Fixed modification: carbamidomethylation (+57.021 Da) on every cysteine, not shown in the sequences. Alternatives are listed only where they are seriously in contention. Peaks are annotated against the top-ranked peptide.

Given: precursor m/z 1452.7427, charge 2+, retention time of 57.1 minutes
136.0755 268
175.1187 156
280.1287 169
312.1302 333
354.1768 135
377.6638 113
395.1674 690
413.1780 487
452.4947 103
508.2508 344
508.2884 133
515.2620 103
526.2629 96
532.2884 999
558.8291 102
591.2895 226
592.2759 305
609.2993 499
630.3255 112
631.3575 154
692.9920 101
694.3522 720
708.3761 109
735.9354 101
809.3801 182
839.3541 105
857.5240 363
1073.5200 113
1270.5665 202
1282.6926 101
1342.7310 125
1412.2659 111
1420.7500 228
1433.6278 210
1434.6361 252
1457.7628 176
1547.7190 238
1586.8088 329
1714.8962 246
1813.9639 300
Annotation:
mz,ion
136.0755,immonium Y
175.1187,y1
515.2620,y4-NH3
532.2884,y4
631.3575,y5
857.5240,y7
1073.5200,b10-H2O
1342.7310,y12
1420.7500,prec-CH4SO^2
1457.7628,y13
1586.8088,y14
1714.8962,y15
1813.9639,y16
Hits:
  SIATSLEM[+15.9949]EIVKEDAEGLDLIVPPYR: toss-up, 45%
  SIATSLEM[+15.9949]EIVKEDAEGLDIIVPPYR: toss-up, 45%
Leucine and isoleucine cannot be told apart here.
Precursor neutral mass: 2903.471 Da

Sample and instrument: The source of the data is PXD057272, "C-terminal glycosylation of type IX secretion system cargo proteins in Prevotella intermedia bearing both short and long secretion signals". Source species: Prevotella intermedia ATCC 25611 = DSM 20706. Sample details: strain: ATCC 25611; medium: brain-heart infusion and tryptic soy broth with hemin, vitamin K and cysteine; time: 24 h growth. enzyme=trypsin. Note that the instrument was Orbitrap Fusion Lumos.